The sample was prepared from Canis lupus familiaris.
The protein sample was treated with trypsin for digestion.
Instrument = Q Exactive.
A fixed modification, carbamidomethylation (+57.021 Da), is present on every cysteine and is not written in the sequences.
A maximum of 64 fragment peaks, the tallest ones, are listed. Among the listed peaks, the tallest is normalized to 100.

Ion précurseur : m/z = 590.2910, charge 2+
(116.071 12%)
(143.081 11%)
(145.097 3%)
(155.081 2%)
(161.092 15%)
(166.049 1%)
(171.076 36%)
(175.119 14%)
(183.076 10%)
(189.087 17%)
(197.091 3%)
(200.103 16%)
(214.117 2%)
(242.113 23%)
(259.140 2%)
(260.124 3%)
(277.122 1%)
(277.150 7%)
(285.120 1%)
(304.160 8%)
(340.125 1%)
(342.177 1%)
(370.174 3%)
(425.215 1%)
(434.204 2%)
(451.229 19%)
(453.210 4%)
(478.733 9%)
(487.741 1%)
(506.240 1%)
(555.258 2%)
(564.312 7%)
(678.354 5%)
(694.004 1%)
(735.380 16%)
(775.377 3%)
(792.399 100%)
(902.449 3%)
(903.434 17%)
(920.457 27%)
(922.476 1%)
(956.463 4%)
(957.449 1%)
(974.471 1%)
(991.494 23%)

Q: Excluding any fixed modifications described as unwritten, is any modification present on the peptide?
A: None.

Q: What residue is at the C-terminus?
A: That is arginine (R).

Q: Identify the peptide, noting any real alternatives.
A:
1) STAQGGNIFER	confident, 99%

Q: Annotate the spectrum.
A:
ion	m/z
a2	161.092
b2-H2O	171.076
y1	175.119
b2	189.087
int(AQ)	200.103
b3-H2O	242.113
b3	260.124
y2	304.160
int(GGNI)	342.177
b4-H2O	370.174
y3-NH3	434.204
y3	451.229
y9-NH3++	487.741
y4	564.312
y5	678.354
y6	735.380
y7-NH3	775.377
y7	792.399
y8-H2O	902.449
y8-NH3	903.434
y8	920.457
y9-NH3	974.471
y9	991.494

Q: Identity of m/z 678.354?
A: The signal at m/z 678.354 corresponds to y5, namely the last 5 residues (NIFER), charge 1+.

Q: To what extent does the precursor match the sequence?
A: Compared with the calculated m/z (590.2913), the error amounts to -0.5 ppm.